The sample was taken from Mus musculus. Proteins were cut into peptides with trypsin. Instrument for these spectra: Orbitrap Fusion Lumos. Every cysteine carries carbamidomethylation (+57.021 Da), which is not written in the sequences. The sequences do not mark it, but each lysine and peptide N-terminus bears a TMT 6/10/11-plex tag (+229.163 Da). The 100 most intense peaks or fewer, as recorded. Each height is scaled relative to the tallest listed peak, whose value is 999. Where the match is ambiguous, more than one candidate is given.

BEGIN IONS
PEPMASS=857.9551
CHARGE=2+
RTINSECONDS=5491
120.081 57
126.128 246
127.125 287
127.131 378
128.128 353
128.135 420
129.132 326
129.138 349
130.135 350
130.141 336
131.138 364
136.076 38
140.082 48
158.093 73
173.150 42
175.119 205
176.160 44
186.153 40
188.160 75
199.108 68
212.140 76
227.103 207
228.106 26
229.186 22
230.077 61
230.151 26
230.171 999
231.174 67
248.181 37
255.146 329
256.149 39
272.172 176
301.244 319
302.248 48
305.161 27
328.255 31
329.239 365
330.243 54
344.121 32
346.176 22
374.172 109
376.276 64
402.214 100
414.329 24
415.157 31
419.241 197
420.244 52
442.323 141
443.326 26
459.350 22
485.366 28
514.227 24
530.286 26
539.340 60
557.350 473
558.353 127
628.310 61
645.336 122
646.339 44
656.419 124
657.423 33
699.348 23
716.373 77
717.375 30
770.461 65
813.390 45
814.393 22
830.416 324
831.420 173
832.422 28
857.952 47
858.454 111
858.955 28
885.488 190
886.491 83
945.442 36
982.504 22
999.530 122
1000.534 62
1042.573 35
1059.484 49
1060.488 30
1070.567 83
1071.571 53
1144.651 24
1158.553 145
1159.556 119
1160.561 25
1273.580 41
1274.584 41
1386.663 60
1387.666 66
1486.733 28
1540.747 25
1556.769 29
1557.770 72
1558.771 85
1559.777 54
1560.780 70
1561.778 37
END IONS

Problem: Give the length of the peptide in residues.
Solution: 13 residues.

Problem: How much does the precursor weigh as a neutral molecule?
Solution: The m/z less the proton mass (1.00728), all multiplied by 2, is 1713.896 Da.

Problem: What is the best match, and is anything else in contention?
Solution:
1. VLDVNDNAPEFPR (prob. 99%)

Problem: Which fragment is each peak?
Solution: y1 at 175.119, y2 at 272.172, y3 at 419.241, y5 at 645.336, y6 at 716.373, y7 at 830.416, y8 at 945.442, y9 at 1059.484, y10 at 1158.553, y11 at 1273.580, y12 at 1386.663, b1 at 329.239, b2 at 442.323, b3 at 557.350, b4 at 656.419, b5 at 770.461, b6 at 885.488, b7 at 999.530, b8 at 1070.567, y1-NH3 at 158.093, y2-NH3 at 255.146, y3-NH3 at 402.214, y5-NH3 at 628.310, y6-NH3 at 699.348, y7-NH3 at 813.390, b3-H2O at 539.340, b7-NH3 at 982.504, a1 at 301.244, a2 at 414.329, a8 at 1042.573, prec(2+) at 857.952, PE-CO internal at 199.108, PE internal at 227.103, ND internal at 230.077, NDN internal at 344.121, PEF internal at 374.172, NDNA internal at 415.157, immonium F at 120.081, cleaved tag at 230.171, reporter ion at 126.128, reporter ion at 127.125, reporter ion at 127.131, reporter ion at 128.128, reporter ion at 128.135, reporter ion at 129.132, reporter ion at 129.138, reporter ion at 130.135, reporter ion at 130.141, reporter ion at 131.138, PE internal isotope at 228.106, cleaved tag isotope at 231.174, y2-NH3 isotope at 256.149, a1 isotope at 302.248, b1 isotope at 330.243, y3 isotope at 420.244, b2 isotope at 443.326, b3 isotope at 558.353, y5 isotope at 646.339, b4 isotope at 657.423, y6 isotope at 717.375, y7-NH3 isotope at 814.393, y7 isotope at 831.420, y7 2nd isotope at 832.422, b6 isotope at 886.491, b7 isotope at 1000.534, y9 isotope at 1060.488, b8 isotope at 1071.571, y10 isotope at 1159.556, y10 2nd isotope at 1160.561, y11 isotope at 1274.584, y12 isotope at 1387.666

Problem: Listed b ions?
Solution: b1, b2, b3, b4, b5, b6, b7 and b8.